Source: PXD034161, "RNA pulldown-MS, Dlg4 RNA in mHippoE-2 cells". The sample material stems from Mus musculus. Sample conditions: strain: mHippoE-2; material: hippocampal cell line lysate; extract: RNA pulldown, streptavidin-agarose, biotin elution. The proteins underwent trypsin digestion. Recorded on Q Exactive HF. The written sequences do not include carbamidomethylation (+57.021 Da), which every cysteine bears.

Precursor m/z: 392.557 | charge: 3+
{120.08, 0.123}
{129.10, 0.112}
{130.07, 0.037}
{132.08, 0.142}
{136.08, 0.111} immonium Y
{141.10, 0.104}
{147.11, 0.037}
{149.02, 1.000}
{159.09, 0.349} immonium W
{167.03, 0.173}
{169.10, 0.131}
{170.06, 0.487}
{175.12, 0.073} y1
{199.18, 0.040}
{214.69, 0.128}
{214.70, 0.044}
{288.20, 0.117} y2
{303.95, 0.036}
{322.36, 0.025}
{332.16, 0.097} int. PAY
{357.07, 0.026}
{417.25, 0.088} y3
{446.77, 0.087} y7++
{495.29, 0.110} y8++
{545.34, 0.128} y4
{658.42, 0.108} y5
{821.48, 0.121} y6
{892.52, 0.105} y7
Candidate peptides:
#1 WPAYIKELR, very high
Modifications: none
Chemical formula: C57H86N14O13
Share of listed intensity explained: 36%
Bonds covered: 8 of 8
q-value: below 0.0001
From protein: ATP-dependent DNA/RNA helicase DHX36 (Dhx36, Q8VHK9)
Position in protein: 436-444
Observed mass: 1174.649 Da
Order not fixed by the main ion series: none